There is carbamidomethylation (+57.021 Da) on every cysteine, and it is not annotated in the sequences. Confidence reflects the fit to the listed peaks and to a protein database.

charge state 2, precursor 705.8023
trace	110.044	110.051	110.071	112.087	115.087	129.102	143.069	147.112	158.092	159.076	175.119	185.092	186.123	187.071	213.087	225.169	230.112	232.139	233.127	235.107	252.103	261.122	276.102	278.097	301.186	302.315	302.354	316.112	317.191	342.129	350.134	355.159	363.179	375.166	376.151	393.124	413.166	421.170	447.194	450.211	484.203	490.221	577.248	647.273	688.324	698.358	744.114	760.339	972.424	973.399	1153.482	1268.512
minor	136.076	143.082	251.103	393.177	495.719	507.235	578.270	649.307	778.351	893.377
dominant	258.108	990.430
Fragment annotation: 175.119 -> y1; 232.139 -> y2; 363.179 -> y3; 450.211 -> y4; 507.235 -> y5; 578.270 -> y6; 649.307 -> y7; 778.351 -> y8; 893.377 -> y9; 447.194 -> y9²⁺; 990.430 -> y10; 495.719 -> y10²⁺; 1153.482 -> y11; 577.248 -> y11²⁺; 1268.512 -> y12; 143.082 -> b2; 258.108 -> b3; 421.170 -> b4; 158.092 -> y1-NH3; 760.339 -> y8-H2O; 972.424 -> y10-H2O; 973.399 -> y10-NH3; 115.087 -> a2; 230.112 -> a3; 393.177 -> a4; 159.076 -> internal-AD-CO; 185.092 -> internal-PD-CO; 187.071 -> internal-AD; 213.087 -> internal-PD; 233.127 -> internal-YP-CO; 261.122 -> internal-YP; 276.102 -> internal-GSM; 316.112 -> internal-DEA; 342.129 -> internal-PDE; 350.134 -> internal-ADY; 376.151 -> internal-DYP; 413.166 -> internal-PDEA; 484.203 -> internal-PDEAA; 112.087 -> immonium R-NH3; 136.076 -> immonium Y
Best candidate: AADYPDEAAGSMGR [very strong, 99%]
Mods: none | Formula: C57H87N17O23S | Monoisotopic mass: 1409.5881 Da | Precursor mass error: +1.3 ppm | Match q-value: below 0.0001 | Measured neutral mass: 1409.590 Da | Residues the ladder does not order: none

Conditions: The sample material stems from Giardia duodenalis assemblage B. Sample conditions: strain: WBC6; material: trophozoites; genotype: wild type (untransfected); medium: modified TYI-S-33. The sample was digested using trypsin. Data were collected with HCD fragmentation on Q Exactive HF.